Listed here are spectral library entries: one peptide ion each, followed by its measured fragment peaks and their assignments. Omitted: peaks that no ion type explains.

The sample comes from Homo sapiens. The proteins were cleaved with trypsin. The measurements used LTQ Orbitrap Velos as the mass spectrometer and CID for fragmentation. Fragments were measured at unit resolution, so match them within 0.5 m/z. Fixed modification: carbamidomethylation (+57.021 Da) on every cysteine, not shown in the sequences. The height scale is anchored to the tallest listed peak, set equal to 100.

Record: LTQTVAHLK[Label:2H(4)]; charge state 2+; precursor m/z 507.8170
215.10	23	b2
383.22	26	y3-H2O
401.31	30	y3
426.29	16	b4-H2O
444.23	19	b4
451.41	76	y8^2
472.31	91	y4
571.29	56	y5
572.42	17	y5 isotope
672.36	100	y6
673.40	45	y6 isotope
783.43	25	y7-NH3
800.45	66	y7
How sure: near certain

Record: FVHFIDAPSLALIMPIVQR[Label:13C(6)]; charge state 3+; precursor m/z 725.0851
408.30	3	y3
555.37	9	b10-H2O^2
564.35	10	b10^2
590.99	9	b11-H2O^2
599.99	38	b11^2
618.37	100	y5
619.36	28	y5 isotope
644.43	3	b5
647.44	12	b12-H2O^2
656.51	58	b12^2
749.41	76	y6
750.41	22	y6 isotope
759.42	4	b6
760.49	3	b6 isotope
769.58	9	b14-H2O^2
778.66	53	b14^2
862.49	35	y7
863.48	17	y7 isotope
975.50	6	y8
976.62	4	y8 isotope
1127.51	5	b10
1198.50	7	b11
1199.59	5	b11 isotope
1311.55	5	b12
1312.62	4	b12 isotope
How sure: near certain